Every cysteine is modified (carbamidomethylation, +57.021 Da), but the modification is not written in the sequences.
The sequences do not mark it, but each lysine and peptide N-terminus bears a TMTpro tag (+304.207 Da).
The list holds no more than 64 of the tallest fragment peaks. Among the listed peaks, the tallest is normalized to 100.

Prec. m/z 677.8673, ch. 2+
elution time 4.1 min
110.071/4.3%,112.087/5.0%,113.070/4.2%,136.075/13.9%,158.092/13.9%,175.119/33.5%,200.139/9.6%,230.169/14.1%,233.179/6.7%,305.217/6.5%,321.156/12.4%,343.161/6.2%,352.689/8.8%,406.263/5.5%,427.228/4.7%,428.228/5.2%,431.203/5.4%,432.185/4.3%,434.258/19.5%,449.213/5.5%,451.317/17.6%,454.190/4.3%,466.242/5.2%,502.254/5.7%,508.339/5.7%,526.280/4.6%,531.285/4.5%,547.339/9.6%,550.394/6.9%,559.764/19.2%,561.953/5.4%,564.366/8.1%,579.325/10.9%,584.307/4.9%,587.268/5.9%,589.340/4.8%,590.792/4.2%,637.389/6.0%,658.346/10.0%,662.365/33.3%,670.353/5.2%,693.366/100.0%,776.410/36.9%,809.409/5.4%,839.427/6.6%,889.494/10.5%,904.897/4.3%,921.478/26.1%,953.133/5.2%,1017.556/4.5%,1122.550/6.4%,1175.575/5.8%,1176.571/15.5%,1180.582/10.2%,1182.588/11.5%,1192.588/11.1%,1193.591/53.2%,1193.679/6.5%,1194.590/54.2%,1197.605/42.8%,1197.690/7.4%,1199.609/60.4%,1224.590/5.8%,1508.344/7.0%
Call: ELDNLQYR, 0.99
Modified residues: only the fixed ones
Formula: C53[13C]7H96N14[15N]2O19
Precursor error: -0.9 ppm
Peak assignments: 693.366 [y5] | 776.410 [b4] | 175.119 [y1] | 662.365 [b3] | 921.478 [y7] | 434.258 [b1] | 158.092 [y1-17] | 136.075 [imm(Y)] | 321.156 [y2-17] | 579.325 [y4] | 889.494 [b5] | 547.339 [b2] | 305.217 [intact tag] | 343.161 [int LDN] | 449.213 [y3-17] | 406.263 [a1] | 466.242 [y3] | 112.087 [imm(R-17)] | 1017.556 [b6]

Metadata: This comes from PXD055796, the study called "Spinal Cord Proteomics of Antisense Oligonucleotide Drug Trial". Biological source: Homo sapiens. The sample: run type: fraction series; material: spinal cord tissue; extract: high-pH reversed-phase peptide fraction; fraction: 54. The proteins underwent trypsin digestion. Tandem mass spectra were obtained on Orbitrap Astral by means of HCD fragmentation.